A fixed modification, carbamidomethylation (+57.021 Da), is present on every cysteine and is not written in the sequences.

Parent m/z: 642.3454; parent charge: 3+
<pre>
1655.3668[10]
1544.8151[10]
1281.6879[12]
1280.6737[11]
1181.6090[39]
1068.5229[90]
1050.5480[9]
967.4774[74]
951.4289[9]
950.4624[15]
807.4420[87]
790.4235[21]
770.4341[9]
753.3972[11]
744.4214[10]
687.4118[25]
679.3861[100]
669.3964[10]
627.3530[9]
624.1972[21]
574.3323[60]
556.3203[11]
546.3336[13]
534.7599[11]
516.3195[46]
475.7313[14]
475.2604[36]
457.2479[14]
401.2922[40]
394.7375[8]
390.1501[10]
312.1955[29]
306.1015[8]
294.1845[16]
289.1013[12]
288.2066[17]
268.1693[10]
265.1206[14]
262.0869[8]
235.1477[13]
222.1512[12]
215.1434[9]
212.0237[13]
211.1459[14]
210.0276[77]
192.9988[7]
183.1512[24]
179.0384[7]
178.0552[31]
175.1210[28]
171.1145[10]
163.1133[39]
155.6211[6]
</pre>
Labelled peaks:
- 171.11: b2
- 175.12: y1
- 183.15: internal LP-CO
- 211.15: internal LP
- 215.14: internal LT
- 262.09: internal TC
- 265.12: internal TY
- 268.17: b3
- 288.21: y2
- 289.10: internal CQ
- 294.18: internal PLT-H2O
- 312.20: internal PLT
- 390.15: internal TCQ
- 401.29: y3
- 475.26: internal PLTY
- 475.73: y7-NH3++
- 516.32: y4
- 534.76: y8++
- 574.33: internal PLTYV
- 627.35: b6-H2O
- 679.39: y5
- 687.41: internal PLTYVI
- 790.42: y6-NH3
- 807.44: y6
- 950.46: y7-NH3
- 967.48: y7
- 1068.52: y8
- 1181.61: y9
- 1280.67: y10
- 1281.69: y10 M+1
- 1544.82: y12
Interpretation: GLPLTYVITCQYDLLR
Probability correct: 99%
Modifications: only the fixed ones
Elemental formula: C88H141N21O25S
Calculated monoisotopic mass: 1924.0128 Da
Precursor error: +0.8 ppm
Matched intensity: 72%
Cleavages seen: 13 of 15
Protein match: Arylacetamide deacetylase (AADAC, P22760)
Position in protein: 331-346

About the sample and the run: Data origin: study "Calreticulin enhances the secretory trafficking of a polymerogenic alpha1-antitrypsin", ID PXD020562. The sample comes from Homo sapiens. Proteins were cut into peptides with trypsin. Ions fragmented via HCD.